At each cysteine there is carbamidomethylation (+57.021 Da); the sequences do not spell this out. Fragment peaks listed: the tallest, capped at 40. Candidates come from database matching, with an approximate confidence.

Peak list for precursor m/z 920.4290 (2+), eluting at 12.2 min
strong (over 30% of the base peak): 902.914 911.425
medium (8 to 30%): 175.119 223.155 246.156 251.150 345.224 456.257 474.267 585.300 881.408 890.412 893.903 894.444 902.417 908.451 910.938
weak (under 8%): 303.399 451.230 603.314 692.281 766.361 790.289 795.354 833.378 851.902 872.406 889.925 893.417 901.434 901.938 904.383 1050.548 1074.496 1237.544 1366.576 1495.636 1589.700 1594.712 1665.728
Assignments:
y1+ +R 175.119
y2+ +A 246.156
y3+ +V 345.224
y4+ +E 474.267
y5+ +E 603.314
y6+ +Y 766.361
y8+ +RK 1050.548
y13+ 1589.700
y13++ 795.354
y14++ +I 851.902
b2+ +HI 251.150
b4+ +AE 451.230
b7+ +EAD(+23.96) 790.289
b9+ +RK 1074.496
b10+ +Y 1237.544
b11+ +E 1366.576
b12+ +E 1495.636
b13+ +V 1594.712
b14+ +A 1665.728
b14++ 833.378
y4-H2O+ 456.257
y5-H2O+ 585.300
a2+ 223.155
parent-H2O++ 911.425
Assignment: HIAEEADRKYEEVAR + an aluminium ion in place of three protons (+23.958 Da) (site open)
Confidence in the match: 0.90
Other candidates: -
Precursor neutral mass: 1838.843 Da

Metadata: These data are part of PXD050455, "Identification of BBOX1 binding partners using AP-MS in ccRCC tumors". The sample material stems from Homo sapiens. The study tests whether BBOX1, a carnitine-synthesis hydroxylase that is underexpressed in clear cell renal cell carcinoma, acts as a tumor suppressor. HA-tag immunoprecipitation followed by mass spectrometry was run on xenograft tumors grown from ccRCC cells with or without BBOX1 expression, to find BBOX1 binding partners. Enzyme used for proteolysis: trypsin. Mass spectrometer: Q Exactive HF. Fragmentation method: HCD.